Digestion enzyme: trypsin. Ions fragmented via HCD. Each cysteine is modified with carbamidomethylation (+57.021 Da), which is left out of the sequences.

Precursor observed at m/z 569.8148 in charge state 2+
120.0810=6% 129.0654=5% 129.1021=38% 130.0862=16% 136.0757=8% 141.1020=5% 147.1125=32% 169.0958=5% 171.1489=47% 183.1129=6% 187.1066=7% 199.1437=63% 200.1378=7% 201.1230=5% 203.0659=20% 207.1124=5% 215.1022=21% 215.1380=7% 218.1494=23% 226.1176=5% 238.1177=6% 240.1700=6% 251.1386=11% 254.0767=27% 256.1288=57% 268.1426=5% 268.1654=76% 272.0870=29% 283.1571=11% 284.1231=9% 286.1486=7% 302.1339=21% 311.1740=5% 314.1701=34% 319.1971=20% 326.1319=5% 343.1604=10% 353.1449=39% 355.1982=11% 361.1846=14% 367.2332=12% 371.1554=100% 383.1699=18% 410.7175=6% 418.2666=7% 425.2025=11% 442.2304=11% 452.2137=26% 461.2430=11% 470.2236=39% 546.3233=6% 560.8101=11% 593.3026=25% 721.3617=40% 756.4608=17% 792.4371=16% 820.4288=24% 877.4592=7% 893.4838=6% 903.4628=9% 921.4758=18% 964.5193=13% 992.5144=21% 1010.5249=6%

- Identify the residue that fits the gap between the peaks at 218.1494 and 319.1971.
  With a residue mass of 101.0477, threonine (T) matches the gap of 101.0477.

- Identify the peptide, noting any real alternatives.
  1) [-17.0265]-QRDPIQVTAK (prob. 99%)

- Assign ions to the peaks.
  y1-H2O+ = 129.1021; y1-NH3+ = 130.0862; y1+ = 147.1125; y2-H2O+ = 200.1378; y2-NH3+ = 201.1230; y2+ = 218.1494; b2+ = 268.1426; y3+ = 319.1971; b6++ = 361.1846; b3+ = 383.1699; b7++ = 410.7175; y4+ = 418.2666; b8++ = 461.2430; y5+ = 546.3233; prec-H2O++ = 560.8101; b5+ = 593.3026; b6+ = 721.3617; y7+ = 756.4608; a7+ = 792.4371; b7+ = 820.4288; a8+ = 893.4838; b8-H2O+ = 903.4628; b8+ = 921.4758; a9+ = 964.5193; b9+ = 992.5144

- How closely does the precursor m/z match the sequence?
  The m/z should be 569.8144 in theory, so the error is +0.7 ppm.